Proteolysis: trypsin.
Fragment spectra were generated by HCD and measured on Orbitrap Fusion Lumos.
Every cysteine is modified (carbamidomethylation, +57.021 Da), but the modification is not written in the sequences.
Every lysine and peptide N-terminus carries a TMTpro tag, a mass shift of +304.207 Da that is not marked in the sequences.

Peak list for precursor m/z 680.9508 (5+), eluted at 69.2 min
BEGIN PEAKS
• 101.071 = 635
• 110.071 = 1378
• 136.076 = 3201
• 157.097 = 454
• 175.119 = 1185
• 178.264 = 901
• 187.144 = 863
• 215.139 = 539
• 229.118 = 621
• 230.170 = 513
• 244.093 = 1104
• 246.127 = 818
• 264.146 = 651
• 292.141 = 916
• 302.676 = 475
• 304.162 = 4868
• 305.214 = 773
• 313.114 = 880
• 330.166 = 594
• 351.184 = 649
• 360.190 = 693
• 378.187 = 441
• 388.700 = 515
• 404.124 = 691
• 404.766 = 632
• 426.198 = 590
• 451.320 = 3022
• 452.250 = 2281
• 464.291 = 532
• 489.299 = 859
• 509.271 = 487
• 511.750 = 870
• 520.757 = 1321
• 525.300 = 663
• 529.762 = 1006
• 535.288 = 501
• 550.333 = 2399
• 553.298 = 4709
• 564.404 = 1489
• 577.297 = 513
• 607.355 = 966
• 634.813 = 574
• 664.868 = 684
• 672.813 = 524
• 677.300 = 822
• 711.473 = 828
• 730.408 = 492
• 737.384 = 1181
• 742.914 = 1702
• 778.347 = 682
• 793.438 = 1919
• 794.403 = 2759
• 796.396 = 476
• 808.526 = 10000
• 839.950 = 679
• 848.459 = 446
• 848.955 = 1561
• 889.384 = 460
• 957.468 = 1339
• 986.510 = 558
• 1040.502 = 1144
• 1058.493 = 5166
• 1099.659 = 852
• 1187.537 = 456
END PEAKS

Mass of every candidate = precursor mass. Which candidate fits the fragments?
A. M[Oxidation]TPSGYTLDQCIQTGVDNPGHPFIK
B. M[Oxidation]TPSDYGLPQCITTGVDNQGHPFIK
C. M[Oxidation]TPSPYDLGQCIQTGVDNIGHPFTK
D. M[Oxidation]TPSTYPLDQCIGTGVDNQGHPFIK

The answer is A, M[Oxidation]TPSGYTLDQCIQTGVDNPGHPFIK.

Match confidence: confident
Interpreted peaks:
ion	m/z
imm. Q	101.071
imm. H	110.071
imm. Y	136.076
int(GV)	157.097
int(TL-CO)	187.144
int(TL)	215.139
int(LD)	229.118
int(DQ)	244.093
int(PGH)	292.141
tag ion	305.214
int(TLD)	330.166
int(DQC)	404.124
y4++	404.766
int(VDNP)	426.198
y1	451.320
b1	452.250
b2-CH4SO	489.299
a2	525.300
b2-H2O	535.288
y7++	550.333
b2	553.298
y2	564.404
y8++	607.355
y9++	664.868
y3	711.473
b5-CH4SO	730.408
b4	737.384
y11++	742.914
y12++	793.438
b5	794.403
y4	808.526
y13-H2O++	848.459
y13-NH3++	848.955
b6	957.468
b7-H2O	1040.502
y7	1099.659